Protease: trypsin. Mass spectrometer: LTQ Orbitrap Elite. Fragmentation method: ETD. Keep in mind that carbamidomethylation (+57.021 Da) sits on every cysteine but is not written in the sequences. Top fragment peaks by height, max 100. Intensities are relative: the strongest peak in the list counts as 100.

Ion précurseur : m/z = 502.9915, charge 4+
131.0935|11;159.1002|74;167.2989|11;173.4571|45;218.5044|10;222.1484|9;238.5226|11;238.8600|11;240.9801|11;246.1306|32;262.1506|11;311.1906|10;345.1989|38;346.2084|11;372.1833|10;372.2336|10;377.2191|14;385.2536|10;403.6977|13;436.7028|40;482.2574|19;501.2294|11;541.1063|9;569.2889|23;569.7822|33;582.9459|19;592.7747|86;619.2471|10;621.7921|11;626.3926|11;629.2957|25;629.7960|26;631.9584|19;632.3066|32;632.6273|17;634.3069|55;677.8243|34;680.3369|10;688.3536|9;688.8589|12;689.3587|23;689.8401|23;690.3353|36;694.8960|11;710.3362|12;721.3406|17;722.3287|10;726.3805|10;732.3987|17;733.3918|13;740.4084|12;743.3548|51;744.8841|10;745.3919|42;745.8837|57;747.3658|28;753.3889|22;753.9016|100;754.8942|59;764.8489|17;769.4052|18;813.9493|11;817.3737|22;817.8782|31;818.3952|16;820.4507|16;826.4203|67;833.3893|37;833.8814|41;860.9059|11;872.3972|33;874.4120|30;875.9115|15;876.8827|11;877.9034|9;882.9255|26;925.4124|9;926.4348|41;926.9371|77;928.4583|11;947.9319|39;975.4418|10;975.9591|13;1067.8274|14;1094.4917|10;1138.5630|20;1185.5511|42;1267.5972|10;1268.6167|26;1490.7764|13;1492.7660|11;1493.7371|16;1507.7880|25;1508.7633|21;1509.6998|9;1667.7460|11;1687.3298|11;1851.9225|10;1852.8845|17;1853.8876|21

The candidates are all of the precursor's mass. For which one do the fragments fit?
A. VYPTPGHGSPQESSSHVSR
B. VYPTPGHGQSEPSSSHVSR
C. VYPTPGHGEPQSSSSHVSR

Candidate A: VYPTPGHGSPQESSSHVSR.

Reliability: 99%
Peak labels:
z11^2+ 592.7747
c18^2+ isotope 926.9371
z1 159.1002
c8 826.4203
c12^2+ 634.3069
z7 743.3548
z11+1 1185.5511
c18^2+ 926.4348
z8^2+ 436.7028
z3 345.1989
c16^2+ 833.3893
c13^2+ 677.8243
c11^2+ 569.7822
z8 872.3972
z2 246.1306
z16^2+ isotope 817.8782
c17^2+ 882.9255
z5 569.2889
z16^2+ 817.3737
c11 1138.5630
z18^3+ 631.9584
z4 482.2574
c7 769.4052
c14^2+ 721.3406
c15^2+ 764.8489
c3 377.2191
y2 262.1506
z3+1 346.2084
c12 1267.5972
z7^2+ 372.1833